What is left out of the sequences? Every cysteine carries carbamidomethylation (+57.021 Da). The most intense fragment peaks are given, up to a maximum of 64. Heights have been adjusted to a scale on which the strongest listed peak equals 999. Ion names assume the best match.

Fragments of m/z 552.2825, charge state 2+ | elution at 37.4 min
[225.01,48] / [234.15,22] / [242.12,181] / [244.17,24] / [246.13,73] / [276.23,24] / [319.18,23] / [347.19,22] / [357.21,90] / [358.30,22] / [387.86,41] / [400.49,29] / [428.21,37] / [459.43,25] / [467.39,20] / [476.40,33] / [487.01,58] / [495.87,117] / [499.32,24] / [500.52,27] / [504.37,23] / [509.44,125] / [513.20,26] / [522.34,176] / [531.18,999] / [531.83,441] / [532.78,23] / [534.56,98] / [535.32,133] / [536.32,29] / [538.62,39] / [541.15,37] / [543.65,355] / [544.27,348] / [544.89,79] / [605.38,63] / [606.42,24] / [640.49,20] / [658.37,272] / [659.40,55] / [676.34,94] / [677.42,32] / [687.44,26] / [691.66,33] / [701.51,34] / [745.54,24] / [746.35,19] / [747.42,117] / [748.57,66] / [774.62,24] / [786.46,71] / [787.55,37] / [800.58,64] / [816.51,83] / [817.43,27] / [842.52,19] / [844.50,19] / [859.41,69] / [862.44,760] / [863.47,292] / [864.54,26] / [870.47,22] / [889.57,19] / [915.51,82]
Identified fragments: y2 at 234.15 | b2 at 242.12 | y3 at 347.19 | b3 at 357.21 | b3 isotope at 358.30 | b4 at 428.21 | y4 at 476.40 | y9++ at 495.87 | b5 at 499.32 | precursor-H2O++ at 543.65 | precursor-NH3++ at 544.27 | y5 at 605.38 | y5 isotope at 606.42 | y6-H2O at 658.37 | y6 at 676.34 | y6 isotope at 677.42 | y7 at 747.42 | y7 isotope at 748.57 | y8-H2O at 844.50 | y8 at 862.44 | y8 isotope at 863.47 | b8 at 870.47
Possible sequences: {"LQDAAEELSK": "very strong"}
Monoisotopic mass: 1102.5506 Da
Backbone bonds with an ion: 8 of 9
Source protein: Lichenan-specific phosphotransferase enzyme IIA component (licA, P46319)
Measured neutral mass: 1102.550 Da

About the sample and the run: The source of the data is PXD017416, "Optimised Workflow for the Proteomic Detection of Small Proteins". The material is from Bacillus subtilis subsp. subtilis str. 168. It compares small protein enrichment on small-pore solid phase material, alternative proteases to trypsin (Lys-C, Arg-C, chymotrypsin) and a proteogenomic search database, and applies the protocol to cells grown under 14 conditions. The sample: strain: 168 trp+; material: cells; extract: Lys-C digest; method: LTQ Orbitrap Elite, CID. The sample was digested using trypsin. Fragmentation = CID. Expect fragment mass errors of up to 0.5 m/z.